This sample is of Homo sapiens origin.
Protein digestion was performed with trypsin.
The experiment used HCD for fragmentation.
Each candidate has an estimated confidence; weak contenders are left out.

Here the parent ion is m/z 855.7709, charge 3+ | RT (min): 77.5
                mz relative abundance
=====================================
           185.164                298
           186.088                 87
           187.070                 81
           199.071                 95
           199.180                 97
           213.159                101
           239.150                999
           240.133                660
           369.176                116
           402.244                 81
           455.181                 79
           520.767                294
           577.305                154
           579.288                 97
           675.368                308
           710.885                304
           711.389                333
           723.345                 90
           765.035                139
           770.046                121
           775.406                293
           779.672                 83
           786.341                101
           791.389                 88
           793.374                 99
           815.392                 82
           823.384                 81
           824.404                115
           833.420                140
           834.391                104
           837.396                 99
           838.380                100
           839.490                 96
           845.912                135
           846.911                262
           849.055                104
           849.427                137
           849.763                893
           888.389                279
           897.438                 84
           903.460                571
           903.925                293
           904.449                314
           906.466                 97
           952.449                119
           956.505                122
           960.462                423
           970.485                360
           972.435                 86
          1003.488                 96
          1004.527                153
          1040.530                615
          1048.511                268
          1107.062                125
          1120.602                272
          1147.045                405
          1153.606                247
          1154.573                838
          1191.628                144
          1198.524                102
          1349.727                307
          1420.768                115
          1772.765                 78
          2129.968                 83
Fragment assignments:
| m/z | ion |
|---|---|
| 402.244 | y4 |
| 775.406 | y7 |
| 903.460 | y8 |
| 1040.530 | y9 |
| 520.767 | y9++ |
| 1153.606 | y10 |
| 577.305 | y10++ |
| 1349.727 | y12 |
| 675.368 | y12++ |
| 1420.768 | y13 |
| 710.885 | y13++ |
| 970.485 | y17++ |
| 1154.573 | y21++ |
| 770.046 | y21+++ |
| 824.404 | y15-NH3++ |
| 239.150 | b2-H2O |
| 240.133 | b2-NH3 |
| 1198.524 | b11-NH3 |
| 849.427 | precursor-H2O+++ |
| 849.763 | precursor-NH3+++ |
| 185.164 | internal VI-CO |
| 187.070 | internal DA |
| 213.159 | internal VI |
| 369.176 | internal PDGV |
| 711.389 | y13++ iso1 |
Best candidate: QKPDGVFQEDAPVIHQEMIGGLR isolated at M+1 - 0.90
PTMs: none
Formula: C112H178N32O35S
Intensity explained: 60%
Backbone bonds with an ion: 9 of 22
Protein match: Complement C3 (C3, P01024)
Position in protein: 1112-1134
Observed mass: 2564.291 Da (M+1 peak)